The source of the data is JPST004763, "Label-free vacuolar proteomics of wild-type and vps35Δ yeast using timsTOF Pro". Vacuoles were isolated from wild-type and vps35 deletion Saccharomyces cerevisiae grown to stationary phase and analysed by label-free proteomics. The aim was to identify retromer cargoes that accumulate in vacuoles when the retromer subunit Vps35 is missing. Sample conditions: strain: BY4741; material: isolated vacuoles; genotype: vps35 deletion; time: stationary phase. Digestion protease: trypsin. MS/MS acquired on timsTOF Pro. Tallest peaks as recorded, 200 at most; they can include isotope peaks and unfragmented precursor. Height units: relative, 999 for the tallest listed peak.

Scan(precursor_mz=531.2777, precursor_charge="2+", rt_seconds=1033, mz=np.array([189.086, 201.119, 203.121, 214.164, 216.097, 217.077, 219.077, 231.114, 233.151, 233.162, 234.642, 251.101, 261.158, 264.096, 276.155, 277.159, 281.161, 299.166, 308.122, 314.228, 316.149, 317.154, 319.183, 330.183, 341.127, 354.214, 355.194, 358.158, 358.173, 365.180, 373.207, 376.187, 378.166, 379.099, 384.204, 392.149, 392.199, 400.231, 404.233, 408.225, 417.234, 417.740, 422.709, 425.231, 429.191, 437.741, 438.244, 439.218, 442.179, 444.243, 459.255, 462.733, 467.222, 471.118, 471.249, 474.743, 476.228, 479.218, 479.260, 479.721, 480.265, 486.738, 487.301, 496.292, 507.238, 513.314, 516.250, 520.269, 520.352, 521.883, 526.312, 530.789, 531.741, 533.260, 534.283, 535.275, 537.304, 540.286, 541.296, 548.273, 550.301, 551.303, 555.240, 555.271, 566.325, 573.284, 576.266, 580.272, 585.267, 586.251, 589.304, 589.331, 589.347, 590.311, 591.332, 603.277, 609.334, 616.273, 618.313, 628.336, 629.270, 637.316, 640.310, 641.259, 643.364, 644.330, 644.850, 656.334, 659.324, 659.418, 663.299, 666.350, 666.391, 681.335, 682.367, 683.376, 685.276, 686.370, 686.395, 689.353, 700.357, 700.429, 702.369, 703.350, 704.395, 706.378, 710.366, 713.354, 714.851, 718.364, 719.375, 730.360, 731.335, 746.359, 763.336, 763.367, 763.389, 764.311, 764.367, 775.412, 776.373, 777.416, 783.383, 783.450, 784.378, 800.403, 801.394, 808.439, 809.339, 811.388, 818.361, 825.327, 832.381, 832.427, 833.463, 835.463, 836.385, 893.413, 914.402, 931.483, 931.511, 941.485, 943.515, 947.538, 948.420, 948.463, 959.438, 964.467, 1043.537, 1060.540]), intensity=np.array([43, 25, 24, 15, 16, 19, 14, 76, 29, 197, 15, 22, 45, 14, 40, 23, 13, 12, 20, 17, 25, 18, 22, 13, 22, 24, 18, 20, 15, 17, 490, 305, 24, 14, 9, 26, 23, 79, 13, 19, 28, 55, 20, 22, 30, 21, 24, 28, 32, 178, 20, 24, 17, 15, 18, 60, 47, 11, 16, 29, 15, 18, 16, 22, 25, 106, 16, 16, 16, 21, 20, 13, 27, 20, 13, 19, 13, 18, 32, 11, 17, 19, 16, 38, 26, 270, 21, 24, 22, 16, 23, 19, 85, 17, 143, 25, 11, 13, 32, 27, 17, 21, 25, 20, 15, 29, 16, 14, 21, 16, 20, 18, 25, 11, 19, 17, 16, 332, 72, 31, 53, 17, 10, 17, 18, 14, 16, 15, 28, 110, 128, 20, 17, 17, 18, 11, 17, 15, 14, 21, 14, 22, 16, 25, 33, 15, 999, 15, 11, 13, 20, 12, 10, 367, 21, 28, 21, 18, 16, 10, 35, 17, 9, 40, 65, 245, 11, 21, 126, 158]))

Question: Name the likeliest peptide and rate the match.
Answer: {"LFDLEAPEK": "confident"}

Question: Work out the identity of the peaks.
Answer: 276.155 (y_2 +EK), 373.207 (y_3 +P), 444.243 (y_4 +A), 573.284 (y_5 +E), 686.370 (y_6 +L), 801.394 (y_7 +D), 948.463 (y_8 +F), 261.158 (b_2 +LF), 376.187 (b_3 +D), 618.313 (b_5 +LE), 689.353 (b_6 +A), 355.194 (y_3-H2O), 555.271 (y_5-H2O), 783.383 (y_7-H2O), 784.378 (y_7-NH3), 392.199 (y_7-H2O^2+), 358.173 (b_3-H2O), 233.162 (a_2), 358.158 (DLE internal)

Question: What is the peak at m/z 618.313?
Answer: Ion b_5 is the peak at m/z 618.313: the first 5 residues (LFDLE), charge 1+.

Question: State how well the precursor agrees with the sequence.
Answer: The calculated value is m/z 531.2793, and the resulting error is -3.0 ppm.

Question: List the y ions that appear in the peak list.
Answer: y2, y3, y4, y5, y6, y7 and y8.

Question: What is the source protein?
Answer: Axial budding pattern protein 2 (AXL2, P38928), residues 694 to 702.